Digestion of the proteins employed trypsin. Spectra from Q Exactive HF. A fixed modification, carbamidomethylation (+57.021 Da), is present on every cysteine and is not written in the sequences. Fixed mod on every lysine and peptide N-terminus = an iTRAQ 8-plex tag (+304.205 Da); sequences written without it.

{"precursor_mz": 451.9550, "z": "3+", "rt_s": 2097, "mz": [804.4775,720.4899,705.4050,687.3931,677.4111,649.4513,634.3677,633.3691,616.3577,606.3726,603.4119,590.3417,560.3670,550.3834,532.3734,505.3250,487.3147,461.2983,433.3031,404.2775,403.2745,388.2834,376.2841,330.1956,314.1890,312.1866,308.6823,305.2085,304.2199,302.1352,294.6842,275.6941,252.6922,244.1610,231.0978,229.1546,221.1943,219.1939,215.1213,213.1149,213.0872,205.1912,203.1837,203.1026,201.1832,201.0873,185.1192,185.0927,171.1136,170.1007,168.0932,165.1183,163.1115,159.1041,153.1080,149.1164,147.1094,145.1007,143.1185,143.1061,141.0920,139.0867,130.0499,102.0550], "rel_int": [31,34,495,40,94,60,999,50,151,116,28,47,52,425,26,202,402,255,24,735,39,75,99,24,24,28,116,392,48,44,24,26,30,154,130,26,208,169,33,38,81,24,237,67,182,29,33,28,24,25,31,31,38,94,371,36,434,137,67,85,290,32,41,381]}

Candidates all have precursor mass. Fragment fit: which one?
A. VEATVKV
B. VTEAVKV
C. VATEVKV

It's B: VTEAVKV.

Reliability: probable
Annotated peaks:
102.0550 → imm E
143.1185 → internal AV-CO
171.1136 → internal AV
201.0873 → internal EA
203.1026 → internal TE-CO
213.0872 → internal TE-H2O
231.0978 → internal TE
275.6941 → y2++
302.1352 → internal TEA
305.2085 → intact tag
376.2841 → a1
404.2775 → b1
487.3147 → b2-H2O
505.3250 → b2
532.3734 → y2-H2O
550.3834 → y2
603.4119 → internal AVK
606.3726 → a3
616.3577 → b3-H2O
634.3677 → b3
649.4513 → y3
677.4111 → a4
687.3931 → b4-H2O
705.4050 → b4
720.4899 → y4
804.4775 → b5